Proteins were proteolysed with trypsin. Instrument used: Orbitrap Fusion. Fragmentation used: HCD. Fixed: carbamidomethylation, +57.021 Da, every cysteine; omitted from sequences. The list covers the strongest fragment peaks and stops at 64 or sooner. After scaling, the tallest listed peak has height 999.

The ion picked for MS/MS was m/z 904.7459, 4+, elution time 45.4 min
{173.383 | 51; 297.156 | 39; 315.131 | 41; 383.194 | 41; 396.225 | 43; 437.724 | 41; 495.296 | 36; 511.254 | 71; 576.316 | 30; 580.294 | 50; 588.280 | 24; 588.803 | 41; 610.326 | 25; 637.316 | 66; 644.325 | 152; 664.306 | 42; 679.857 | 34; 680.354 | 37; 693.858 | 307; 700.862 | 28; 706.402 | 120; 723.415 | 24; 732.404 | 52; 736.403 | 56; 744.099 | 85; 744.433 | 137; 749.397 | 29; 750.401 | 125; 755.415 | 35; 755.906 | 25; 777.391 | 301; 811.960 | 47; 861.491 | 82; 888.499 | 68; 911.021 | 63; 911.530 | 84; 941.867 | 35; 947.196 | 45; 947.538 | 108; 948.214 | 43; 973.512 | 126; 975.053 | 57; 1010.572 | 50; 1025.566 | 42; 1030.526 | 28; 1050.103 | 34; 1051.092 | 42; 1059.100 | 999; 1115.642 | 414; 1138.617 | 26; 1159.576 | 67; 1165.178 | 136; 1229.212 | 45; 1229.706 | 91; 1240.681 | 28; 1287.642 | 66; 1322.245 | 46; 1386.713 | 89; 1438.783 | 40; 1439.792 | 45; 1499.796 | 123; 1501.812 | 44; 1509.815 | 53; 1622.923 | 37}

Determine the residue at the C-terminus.
Lysine (K)

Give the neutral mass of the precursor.
Applying (m/z − 1.00728) × 4 yields 3614.954 Da.

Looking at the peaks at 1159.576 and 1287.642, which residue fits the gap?
The spacing comes out at 128.066. That corresponds to glutamine (Q), residue mass 128.059.

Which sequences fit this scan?
1. GHPSLGDIPVGEQVLPAQVVIAAQTLHGVGVAWATK	99%

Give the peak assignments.
297.156 → int. PAQ
315.131 → int. GEQ
383.194 → int. GDIP
396.225 → int. PAQV
437.724 → b9(2+)
495.296 → int. PAQVV
511.254 → int. PVGEQ
576.316 → y5
580.294 → b12(2+)
610.326 → int. PVGEQV
644.325 → b13(2+)
664.306 → b7
693.858 → b14(2+)
706.402 → y21(3+)
732.404 → y7
744.099 → y22(3+)
744.433 → y22(3+) iso1
749.397 → a8
750.401 → b15(2+)
755.415 → y15(2+)
777.391 → b8
811.960 → y16(2+)
861.491 → y17(2+)
888.499 → y9
911.021 → y18(2+)
911.530 → y18(2+) iso1
947.196 → y28(3+)
947.538 → y28(3+) iso1
973.512 → b10
975.053 → y19(2+)
1010.572 → y20(2+)
1025.566 → y10
1030.526 → b11
1050.103 → y21-H2O(2+)
1059.100 → y21(2+)
1115.642 → y22(2+)
1159.576 → b12
1165.178 → y23(2+)
1229.212 → y24(2+)
1229.706 → y24(2+) iso1
1287.642 → b13
1322.245 → y26(2+)
1386.713 → b14
1438.783 → y14
1439.792 → y14 iso1
1499.796 → b15
1509.815 → y15
1622.923 → y16

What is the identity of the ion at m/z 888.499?
The ion observed at m/z 888.499 is y9. It represents the last 9 residues (GVGVAWATK), charge 1+.

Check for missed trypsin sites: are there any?
No missed cleavages.

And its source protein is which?
2-oxoisovalerate dehydrogenase subunit alpha (bkdA, A0A0D8FVA3), residues 110 to 145.

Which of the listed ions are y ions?
y5, y7, y9, y10, y14, y15, y16, y17, y18, y19, y20, y21, y22, y23, y24, y26 and y28.